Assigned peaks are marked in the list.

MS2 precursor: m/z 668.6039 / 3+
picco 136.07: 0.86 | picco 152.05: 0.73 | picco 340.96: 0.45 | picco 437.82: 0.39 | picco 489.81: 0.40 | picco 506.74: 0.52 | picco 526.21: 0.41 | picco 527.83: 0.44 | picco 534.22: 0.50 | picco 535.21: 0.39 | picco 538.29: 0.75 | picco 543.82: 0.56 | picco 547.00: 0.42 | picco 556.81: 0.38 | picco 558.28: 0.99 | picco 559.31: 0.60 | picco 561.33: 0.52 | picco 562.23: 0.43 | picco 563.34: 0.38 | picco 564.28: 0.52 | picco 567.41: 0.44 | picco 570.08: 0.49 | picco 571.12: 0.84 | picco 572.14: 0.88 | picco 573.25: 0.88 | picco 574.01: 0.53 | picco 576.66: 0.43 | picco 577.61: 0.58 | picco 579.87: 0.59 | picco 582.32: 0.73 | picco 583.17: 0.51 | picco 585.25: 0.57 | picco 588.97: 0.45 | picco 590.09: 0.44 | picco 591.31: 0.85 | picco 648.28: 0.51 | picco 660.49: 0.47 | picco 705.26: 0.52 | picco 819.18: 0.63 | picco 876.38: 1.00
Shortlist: unknown
Observed mass: 2002.790 Da

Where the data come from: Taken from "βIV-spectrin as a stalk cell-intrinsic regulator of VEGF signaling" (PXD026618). The sample under study is from Mus musculus. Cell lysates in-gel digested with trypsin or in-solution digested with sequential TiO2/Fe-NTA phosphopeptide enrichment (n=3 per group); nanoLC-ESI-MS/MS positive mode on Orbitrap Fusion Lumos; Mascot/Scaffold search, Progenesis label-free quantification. Sample details: material: endothelial cells; extract: phosphopeptide enrichment, TiO2. Instrument | Orbitrap Fusion Lumos. Low-resolution MS/MS; allow 0.5 m/z on fragment masses.